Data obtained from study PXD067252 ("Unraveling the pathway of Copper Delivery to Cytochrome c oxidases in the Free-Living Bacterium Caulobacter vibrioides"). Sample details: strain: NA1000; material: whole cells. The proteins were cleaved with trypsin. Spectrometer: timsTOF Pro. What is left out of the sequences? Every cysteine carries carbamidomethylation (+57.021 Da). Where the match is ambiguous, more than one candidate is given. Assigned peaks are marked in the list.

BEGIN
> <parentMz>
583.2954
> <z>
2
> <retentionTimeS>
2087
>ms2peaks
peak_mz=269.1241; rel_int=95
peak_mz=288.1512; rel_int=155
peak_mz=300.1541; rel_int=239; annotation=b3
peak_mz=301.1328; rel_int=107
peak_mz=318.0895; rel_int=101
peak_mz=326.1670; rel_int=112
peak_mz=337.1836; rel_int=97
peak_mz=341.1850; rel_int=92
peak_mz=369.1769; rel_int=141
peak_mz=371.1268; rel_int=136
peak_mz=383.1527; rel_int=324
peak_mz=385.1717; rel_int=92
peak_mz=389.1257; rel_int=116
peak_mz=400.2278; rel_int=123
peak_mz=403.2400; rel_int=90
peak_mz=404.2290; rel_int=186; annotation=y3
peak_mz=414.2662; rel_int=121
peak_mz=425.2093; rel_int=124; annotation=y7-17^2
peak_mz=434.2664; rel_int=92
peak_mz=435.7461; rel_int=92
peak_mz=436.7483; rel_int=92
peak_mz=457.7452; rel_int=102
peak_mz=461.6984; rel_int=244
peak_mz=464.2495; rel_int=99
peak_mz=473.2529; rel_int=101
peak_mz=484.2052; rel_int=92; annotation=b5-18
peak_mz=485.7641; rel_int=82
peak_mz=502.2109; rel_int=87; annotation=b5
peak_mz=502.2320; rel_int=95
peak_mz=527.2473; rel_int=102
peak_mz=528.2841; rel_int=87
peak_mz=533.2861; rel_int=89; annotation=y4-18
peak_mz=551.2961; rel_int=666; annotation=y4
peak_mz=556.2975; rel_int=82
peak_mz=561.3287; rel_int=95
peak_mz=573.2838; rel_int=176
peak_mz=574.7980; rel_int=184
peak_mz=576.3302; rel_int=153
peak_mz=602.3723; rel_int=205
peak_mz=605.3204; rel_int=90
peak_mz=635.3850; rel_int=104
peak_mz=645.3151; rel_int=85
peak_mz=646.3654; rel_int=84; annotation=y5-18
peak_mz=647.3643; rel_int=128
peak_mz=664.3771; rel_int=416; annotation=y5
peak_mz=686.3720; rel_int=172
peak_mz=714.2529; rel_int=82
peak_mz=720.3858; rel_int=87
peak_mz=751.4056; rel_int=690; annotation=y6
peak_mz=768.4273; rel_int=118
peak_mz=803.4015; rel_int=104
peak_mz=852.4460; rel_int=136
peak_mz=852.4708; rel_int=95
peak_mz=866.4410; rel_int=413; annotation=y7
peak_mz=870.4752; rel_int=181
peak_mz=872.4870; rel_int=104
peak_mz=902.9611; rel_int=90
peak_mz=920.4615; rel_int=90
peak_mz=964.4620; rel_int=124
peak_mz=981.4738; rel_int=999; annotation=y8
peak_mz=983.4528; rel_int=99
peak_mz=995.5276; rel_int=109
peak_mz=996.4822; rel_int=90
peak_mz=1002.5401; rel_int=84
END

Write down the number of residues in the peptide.
Residue count: 10.

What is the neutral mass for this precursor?
1164.576 Da, i.e. (m/z − 1.00728) × 2.

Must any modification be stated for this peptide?
No modification to report.

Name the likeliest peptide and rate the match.
#1 ALDDSIFTQR (0.99)